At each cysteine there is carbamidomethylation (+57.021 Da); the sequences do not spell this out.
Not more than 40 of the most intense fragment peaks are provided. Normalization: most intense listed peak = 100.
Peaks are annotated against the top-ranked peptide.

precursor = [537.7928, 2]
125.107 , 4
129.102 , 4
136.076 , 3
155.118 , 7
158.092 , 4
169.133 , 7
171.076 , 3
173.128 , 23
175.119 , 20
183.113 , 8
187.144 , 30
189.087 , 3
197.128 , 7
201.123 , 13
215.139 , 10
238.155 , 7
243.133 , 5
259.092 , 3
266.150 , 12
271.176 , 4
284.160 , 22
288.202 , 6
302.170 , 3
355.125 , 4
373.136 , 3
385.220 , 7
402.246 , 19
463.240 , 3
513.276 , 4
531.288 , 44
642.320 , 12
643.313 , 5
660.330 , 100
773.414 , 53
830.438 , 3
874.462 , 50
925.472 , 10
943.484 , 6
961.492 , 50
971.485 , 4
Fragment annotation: 175.12 = y1; 288.20 = y2; 402.25 = y3; 531.29 = y4; 266.15 = y4^2; 660.33 = y5; 773.41 = y6; 874.46 = y7; 961.49 = y8; 201.12 = b2; 302.17 = b3; 158.09 = y1-17; 271.18 = y2-17; 385.22 = y3-17; 513.28 = y4-18; 642.32 = y5-18; 943.48 = y8-18; 183.11 = b2-18; 284.16 = b3-18; 173.13 = a2; 171.08 = ST-18 internal; 187.14 = TL-28 internal; 189.09 = ST internal; 197.13 = TL-18 internal; 215.14 = TL internal; 243.13 = LE internal; 259.09 = EE internal; 355.13 = EEN-18 internal; 373.14 = EEN internal
Assignment: LSTLEENLR
Chance of being right: 0.99
Modifications: none
Molecular formula: C45H79N13O17
Calculated mass: 1073.5717 Da
Observed mass: 1073.571 Da
Residues whose order the peaks leave open: none

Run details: Sample details: run type: standard. The peptide ions were fragmented by HCD. Material: synthetic peptides.